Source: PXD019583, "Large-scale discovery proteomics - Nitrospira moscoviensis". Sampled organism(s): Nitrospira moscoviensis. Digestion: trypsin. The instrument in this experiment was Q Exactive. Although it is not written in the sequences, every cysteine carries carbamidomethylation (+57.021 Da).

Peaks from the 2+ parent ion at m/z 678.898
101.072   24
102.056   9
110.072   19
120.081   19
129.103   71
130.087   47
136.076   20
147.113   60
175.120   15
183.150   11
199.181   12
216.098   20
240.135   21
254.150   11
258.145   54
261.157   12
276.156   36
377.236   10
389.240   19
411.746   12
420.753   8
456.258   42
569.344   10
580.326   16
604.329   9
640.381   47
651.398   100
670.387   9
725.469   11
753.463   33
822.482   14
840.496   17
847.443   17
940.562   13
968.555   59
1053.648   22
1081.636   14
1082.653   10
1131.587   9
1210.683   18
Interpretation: RALDLALSQIEK [secure]
Modified residues: none; Backbone bonds with an ion: 8 of 11; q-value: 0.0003; Taxon: Nitrospira moscoviensis; Neutral mass: 1355.781 Da; Order taken from the database: R1-D4
Interpreted peaks:
101.072   24 <Imm-Q>
102.056   9 <Imm-E>
110.072   19 <?>
120.081   19 <?>
129.103   71 <y(1)-H2O>
130.087   47 <y(1)-NH3>
136.076   20 <?>
147.113   60 <y(1)>
175.120   15 <?>
183.150   11 <?>
199.181   12 <?>
216.098   20 <int(SQ)>
240.135   21 <?>
254.150   11 <?>
258.145   54 <y(2)-H2O>
261.157   12 <?>
276.156   36 <y(2)>
377.236   10 <b(7)++>
389.240   19 <y(3)>
411.746   12 <b(8)-H2O++>
420.753   8 <b(8)++>
456.258   42 <b(4)>
569.344   10 <b(5)>
580.326   16 <?>
604.329   9 <y(5)>
640.381   47 <b(6)>
651.398   100 <?>
670.387   9 <precursor-NH3++>
725.469   11 <a(7)>
753.463   33 <b(7)>
822.482   14 <b(8)-H2O>
840.496   17 <b(8)>
847.443   17 <?>
940.562   13 <a(9)>
968.555   59 <b(9)>
1053.648   22 <a(10)>
1081.636   14 <b(10)>
1082.653   10 <?>
1131.587   9 <?>
1210.683   18 <b(11)>